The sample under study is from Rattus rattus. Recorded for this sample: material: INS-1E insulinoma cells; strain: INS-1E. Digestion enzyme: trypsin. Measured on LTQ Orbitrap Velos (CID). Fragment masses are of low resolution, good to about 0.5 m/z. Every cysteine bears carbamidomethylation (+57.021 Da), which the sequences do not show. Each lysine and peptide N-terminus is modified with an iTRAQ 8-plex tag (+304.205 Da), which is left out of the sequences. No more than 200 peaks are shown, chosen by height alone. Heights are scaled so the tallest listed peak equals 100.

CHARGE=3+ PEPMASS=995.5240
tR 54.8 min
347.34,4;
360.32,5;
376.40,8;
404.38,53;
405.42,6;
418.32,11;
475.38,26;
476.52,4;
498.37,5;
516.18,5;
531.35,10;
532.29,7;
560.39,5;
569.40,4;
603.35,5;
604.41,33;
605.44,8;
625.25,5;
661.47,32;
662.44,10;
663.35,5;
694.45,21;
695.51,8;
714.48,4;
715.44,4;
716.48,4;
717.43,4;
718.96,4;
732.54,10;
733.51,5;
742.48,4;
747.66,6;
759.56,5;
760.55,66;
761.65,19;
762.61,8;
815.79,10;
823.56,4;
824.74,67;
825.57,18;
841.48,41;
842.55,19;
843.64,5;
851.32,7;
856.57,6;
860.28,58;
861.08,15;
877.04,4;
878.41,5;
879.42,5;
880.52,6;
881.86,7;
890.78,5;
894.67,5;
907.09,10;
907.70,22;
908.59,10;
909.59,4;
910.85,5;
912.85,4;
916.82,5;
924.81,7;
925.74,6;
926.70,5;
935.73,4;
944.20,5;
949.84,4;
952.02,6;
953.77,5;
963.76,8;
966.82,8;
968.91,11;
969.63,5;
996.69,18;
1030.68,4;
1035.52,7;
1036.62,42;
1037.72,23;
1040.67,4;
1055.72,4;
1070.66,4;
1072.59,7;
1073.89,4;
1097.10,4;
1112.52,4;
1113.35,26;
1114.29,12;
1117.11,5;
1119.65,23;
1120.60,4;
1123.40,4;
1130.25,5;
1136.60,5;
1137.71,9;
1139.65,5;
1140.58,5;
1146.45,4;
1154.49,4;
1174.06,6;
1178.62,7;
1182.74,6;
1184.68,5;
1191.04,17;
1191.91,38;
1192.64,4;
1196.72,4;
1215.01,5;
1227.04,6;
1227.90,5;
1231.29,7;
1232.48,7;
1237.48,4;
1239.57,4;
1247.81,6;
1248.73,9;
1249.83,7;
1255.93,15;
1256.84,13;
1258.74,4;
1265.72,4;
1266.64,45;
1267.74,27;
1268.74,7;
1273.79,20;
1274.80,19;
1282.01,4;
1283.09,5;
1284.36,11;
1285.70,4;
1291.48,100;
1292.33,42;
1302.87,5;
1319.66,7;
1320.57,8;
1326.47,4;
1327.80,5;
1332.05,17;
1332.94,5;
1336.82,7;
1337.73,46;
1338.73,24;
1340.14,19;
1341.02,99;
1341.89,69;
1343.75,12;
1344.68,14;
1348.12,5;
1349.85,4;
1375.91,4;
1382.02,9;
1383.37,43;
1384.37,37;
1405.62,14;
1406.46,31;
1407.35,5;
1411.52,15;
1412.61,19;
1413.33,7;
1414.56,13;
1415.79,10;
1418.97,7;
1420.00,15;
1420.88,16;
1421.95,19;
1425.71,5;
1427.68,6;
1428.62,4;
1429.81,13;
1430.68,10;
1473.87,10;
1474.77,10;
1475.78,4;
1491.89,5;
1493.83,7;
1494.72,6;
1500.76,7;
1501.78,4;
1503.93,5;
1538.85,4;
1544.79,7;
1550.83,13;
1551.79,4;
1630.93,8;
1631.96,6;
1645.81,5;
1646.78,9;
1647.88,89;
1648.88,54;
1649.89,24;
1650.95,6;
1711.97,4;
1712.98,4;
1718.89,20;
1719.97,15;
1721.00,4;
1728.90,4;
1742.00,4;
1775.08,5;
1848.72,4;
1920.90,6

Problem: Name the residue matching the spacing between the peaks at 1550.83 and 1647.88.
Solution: The difference is 97.05, which corresponds to proline (P), residue mass 97.05.

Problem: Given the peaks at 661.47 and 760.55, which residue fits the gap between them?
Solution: That is a gap of 99.08, so it matches valine (V) (residue mass 99.07).

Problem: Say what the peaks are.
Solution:
mz,ion
1291.48,y20++
1647.88,y11
824.74,y11++
760.55,b5
860.28,y12++
1648.88,y11 iso1
404.38,b1
1337.73,b10
1266.64,b9
1036.62,b7
841.48,y6
604.41,b3
661.47,b4
1267.74,b9 iso1
1113.35,y16++
475.38,b2
1338.73,b10 iso1
1119.65,b8-H2O
1037.72,b7 iso1
907.70,b6
694.45,y5
1273.79,y7
1718.89,y12
1274.80,y7 iso1
761.65,b5 iso1
842.55,y6 iso1
1191.04,y18++
1255.93,y19++
1719.97,y12 iso1
1550.83,y10
1284.36,b18++
418.32,y3
531.35,y4
662.44,b4 iso1
732.54,a5
908.59,b6 iso1
1248.73,b9-H2O
695.51,y5 iso1
376.40,a1
605.44,b3 iso1
1493.83,y9
1072.59,b15++
1249.83,b9-H2O iso1
1494.72,y9 iso1
405.42,b1 iso1
1491.89,b12
1712.98,b14 iso1
1551.79,y10 iso1
1120.60,b8-H2O iso1
1711.97,b14
476.52,b2 iso1

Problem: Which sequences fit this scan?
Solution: VAEGVFETEAPGGYKFYLQDR
Certainty: very strong

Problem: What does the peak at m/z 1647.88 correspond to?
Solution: m/z 1647.88 is y11: the last 11 residues (PGGYKFYLQDR), charge 1+.